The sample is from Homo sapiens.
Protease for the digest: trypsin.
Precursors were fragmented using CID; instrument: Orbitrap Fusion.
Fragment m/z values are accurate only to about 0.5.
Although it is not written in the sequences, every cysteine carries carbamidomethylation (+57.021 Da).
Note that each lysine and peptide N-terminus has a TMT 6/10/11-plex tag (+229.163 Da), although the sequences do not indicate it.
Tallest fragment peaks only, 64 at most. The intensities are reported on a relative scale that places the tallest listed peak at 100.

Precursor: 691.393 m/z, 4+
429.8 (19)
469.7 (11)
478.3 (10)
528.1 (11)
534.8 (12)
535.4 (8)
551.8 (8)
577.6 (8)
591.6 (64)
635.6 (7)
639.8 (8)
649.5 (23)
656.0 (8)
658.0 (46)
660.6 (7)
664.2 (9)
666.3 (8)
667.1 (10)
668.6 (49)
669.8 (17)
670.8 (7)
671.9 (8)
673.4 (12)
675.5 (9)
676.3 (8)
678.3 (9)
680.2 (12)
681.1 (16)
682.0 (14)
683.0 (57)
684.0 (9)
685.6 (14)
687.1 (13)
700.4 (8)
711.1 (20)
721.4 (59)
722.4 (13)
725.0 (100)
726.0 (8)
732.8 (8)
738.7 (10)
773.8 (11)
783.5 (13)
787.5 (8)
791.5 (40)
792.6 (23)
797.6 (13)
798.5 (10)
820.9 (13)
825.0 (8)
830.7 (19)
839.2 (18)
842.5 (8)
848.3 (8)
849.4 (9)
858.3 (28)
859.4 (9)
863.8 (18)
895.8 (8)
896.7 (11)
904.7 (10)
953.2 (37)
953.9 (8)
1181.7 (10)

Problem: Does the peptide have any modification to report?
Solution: The answer is no.

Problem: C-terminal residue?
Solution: The residue is arginine (R).

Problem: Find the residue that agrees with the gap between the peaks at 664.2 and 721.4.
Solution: Observed 57.2, residue mass 57.0, matched to glycine (G).

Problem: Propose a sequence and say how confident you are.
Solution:
  YRIPVPILPGLPMNNHGNYIVR (99%)

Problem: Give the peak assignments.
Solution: y5 664.2, y6 721.4, y11^2 658.0, y14^2 791.5, y14^3 528.1, y15^2 848.3, y16^2 904.7, y17^3 635.6, b6^2 478.3, b7^2 534.8, b8 1181.7, b8^2 591.6, b9^2 639.8, b11^2 725.0, b12^2 773.8, b13^2 839.2, b5^2 or y7^2 429.8, b10^2 or y18^3 668.6, y7 or b5 858.3, b15^2 or y17^2 953.2, precursor-H2O^4 687.1, y6 iso1 722.4

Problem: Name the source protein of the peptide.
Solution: Electron transfer flavoprotein-ubiquinone oxidoreductase, mitochondrial (ETFDH, Q16134), residues 154 to 175.

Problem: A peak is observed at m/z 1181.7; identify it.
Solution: mz=1181.7; ion=b8; description=the first 8 residues (YRIPVPIL), charge 1+

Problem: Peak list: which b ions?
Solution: b6, b7, b8, b9, b11, b12 and b13.